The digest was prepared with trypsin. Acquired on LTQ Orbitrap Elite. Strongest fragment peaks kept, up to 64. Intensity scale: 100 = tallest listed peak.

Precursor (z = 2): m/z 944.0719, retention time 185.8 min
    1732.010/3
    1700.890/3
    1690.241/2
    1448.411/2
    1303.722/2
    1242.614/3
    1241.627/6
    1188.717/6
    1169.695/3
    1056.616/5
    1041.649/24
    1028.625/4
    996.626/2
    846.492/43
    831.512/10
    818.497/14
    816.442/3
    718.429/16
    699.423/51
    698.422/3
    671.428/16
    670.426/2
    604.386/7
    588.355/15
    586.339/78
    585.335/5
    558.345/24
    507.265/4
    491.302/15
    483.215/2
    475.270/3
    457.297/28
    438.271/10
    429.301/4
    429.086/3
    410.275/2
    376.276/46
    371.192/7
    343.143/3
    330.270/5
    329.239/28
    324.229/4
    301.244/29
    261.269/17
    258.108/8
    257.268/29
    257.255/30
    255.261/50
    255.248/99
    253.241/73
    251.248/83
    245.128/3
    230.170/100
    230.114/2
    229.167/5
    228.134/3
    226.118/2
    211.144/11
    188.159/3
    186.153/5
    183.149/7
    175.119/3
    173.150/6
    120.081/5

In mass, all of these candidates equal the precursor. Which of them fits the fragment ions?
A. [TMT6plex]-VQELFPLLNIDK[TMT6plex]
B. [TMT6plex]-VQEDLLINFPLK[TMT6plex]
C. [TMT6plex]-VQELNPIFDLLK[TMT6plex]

Answer: A

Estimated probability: 0.99
Peak assignments: 376.276 y1; 491.302 y2; 604.386 y3; 718.429 y4; 831.512 y5; 1041.649 y7; 1188.717 y8; 329.239 b1; 457.297 b2; 586.339 b3; 699.423 b4; 846.492 b5; 301.244 a1; 429.301 a2; 558.345 a3; 671.428 a4; 818.497 a5; 324.229 internal PLL; 371.192 internal QEL; 438.271 internal PLLN; 120.081 imm(F); 230.170 tag ion